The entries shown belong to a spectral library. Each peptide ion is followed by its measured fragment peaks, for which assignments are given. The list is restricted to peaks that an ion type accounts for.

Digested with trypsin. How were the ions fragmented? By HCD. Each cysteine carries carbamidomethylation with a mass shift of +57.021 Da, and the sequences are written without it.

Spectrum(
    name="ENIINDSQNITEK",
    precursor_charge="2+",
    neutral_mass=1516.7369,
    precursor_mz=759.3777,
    ions={
    216.098: (592, "a2"),
    226.082: (2885, "b2-18"),
    244.094: (10000, "b2"),
    258.144: (751, "y2-18"),
    276.153: (759, "y2"),
    339.165: (2387, "b3-18"),
    357.179: (3533, "b3"),
    377.200: (1960, "y3"),
    445.166: (635, "internal-NDSQ"),
    490.283: (652, "y4"),
    604.325: (1231, "y5"),
    819.419: (1511, "y7"),
    934.438: (2314, "y8"),
    1031.444: (924, "y9-17"),
    1048.495: (5882, "y9"),
    1161.573: (3051, "y10")
}
)
Match confidence: 99%